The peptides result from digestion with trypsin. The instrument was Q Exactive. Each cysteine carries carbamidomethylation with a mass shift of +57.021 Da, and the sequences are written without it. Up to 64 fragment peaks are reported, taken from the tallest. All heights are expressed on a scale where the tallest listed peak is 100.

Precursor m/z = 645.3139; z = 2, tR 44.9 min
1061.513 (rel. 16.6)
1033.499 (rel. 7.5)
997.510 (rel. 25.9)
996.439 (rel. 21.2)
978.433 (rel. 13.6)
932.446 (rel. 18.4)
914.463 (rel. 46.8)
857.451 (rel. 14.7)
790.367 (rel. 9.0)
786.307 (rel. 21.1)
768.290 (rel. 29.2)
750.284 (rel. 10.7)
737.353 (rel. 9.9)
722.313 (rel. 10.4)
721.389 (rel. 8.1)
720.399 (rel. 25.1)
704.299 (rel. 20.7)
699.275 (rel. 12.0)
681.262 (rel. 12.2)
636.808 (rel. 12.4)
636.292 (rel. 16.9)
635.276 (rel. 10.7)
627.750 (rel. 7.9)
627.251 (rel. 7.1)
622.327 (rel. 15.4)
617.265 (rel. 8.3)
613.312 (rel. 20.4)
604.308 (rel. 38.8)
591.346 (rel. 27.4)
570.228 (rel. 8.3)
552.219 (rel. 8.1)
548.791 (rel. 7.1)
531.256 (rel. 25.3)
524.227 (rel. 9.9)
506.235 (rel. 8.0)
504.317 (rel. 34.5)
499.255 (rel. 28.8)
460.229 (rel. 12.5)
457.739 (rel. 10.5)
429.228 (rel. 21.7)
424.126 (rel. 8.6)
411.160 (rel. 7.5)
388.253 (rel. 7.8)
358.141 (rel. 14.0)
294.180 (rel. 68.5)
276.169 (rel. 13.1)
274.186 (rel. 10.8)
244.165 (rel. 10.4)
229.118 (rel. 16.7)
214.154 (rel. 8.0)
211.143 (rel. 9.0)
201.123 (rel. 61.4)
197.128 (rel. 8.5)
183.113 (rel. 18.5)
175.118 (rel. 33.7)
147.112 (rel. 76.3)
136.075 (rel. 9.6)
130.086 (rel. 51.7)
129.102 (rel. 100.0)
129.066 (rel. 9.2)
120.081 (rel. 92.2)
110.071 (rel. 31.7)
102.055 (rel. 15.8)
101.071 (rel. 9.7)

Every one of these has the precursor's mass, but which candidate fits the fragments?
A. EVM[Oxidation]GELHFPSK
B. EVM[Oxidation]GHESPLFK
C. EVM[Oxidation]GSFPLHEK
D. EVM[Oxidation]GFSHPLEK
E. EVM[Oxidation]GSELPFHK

B (EVM[Oxidation]GHESPLFK). Ion matches (b and y): 8 for A, 15 for B, 8 for C, 8 for D and 8 for E.

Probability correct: 99%
Fragment ions: 102.055: a1 | 110.071: H immonium | 120.081: F immonium | 129.102: y1-H2O | 130.086: y1-NH3 | 147.112: y1 | 201.123: a2 | 211.143: PL internal | 229.118: b2 | 276.169: y2-H2O | 294.180: y2 | 358.141: b3-H2O | 411.160: GHES internal | 429.228: y7++ | 457.739: y8++ | 499.255: y9-CH4SO++ | 504.317: y4 | 506.235: b5-CH4SO | 531.256: y9++ | 552.219: b5-H2O | 570.228: b5 | 591.346: y5 | 613.312: precursor-CH4SO++ | 635.276: b6-CH4SO | 681.262: b6-H2O | 699.275: b6 | 722.313: b7-CH4SO | 768.290: b7-H2O | 786.307: b7 | 857.451: y7 | 914.463: y8 | 932.446: b9-CH4SO | 978.433: b9-H2O | 996.439: b9 | 997.510: y9-CH4SO | 1061.513: y9